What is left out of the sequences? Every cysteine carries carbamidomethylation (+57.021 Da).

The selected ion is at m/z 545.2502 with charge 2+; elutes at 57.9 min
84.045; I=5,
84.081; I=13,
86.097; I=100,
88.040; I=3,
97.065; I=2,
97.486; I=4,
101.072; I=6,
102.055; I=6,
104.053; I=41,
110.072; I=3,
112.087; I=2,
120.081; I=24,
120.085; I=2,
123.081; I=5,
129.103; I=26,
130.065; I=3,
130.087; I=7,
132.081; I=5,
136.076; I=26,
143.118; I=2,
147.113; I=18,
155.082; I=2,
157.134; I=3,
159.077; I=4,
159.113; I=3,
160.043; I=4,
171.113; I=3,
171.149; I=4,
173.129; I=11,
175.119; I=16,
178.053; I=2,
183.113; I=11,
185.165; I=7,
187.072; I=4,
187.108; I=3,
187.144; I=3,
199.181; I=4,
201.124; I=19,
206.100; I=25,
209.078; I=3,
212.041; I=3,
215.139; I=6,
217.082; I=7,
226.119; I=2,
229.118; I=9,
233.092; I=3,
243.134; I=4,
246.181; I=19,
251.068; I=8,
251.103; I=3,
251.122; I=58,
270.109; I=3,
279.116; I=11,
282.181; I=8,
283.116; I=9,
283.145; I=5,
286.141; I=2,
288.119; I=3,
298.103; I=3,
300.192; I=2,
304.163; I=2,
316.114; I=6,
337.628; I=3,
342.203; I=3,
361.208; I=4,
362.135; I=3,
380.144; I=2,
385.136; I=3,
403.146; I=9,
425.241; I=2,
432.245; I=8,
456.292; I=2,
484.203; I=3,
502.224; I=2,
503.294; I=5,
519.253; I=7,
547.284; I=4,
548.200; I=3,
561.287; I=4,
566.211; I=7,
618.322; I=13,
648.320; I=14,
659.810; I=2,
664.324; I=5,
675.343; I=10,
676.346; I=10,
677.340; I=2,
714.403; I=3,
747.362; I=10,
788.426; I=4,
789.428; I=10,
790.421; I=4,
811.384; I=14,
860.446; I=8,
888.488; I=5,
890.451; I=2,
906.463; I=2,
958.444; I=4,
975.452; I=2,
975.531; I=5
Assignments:
- 147.113: y1 +K
- 246.181: y2 +V
- 361.208: y3 +D
- 432.245: y4 +A
- 561.287: y5 +E
- 648.320: y6 +S
- 811.384: y7 +Y
- 958.444: y8 +F
- 279.116: b2 +MF
- 129.103: y1-18
- 130.087: y1-17
- 251.122: a2
- 270.109: internal SEA-18
- 286.141: internal ADV
- 288.119: internal SEA
- 298.103: internal EAD-18
- 316.114: internal EAD
- 362.135: internal YSE-18
- 380.144: internal YSE
- 403.146: internal SEAD
- 84.045: imm(E-18)
- 84.081: imm(K-17)
- 88.040: imm(D)
- 102.055: imm(E)
- 104.053: imm(M)
- 120.081: imm(F)
- 136.076: imm(Y)
Best candidate: MFYSEADVK
Confidence in the match: very high, 99%
Elemental formula: C49H72N10O16S
Calculated monoisotopic mass: 1088.4848 Da
Precursor mass error: +0.9 ppm
Share of listed intensity explained: 41%
Bond coverage: 8 of 8
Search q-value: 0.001
Specificity: one end was not made by the enzyme
Residues whose order the peaks leave open: none

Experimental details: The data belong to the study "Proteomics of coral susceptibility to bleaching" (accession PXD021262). Sample details: organism: Montipora capitata; material: coral tissue and skeletal matrix. The protein sample was treated with trypsin for digestion. Instrument: Q Exactive; fragmentation: HCD.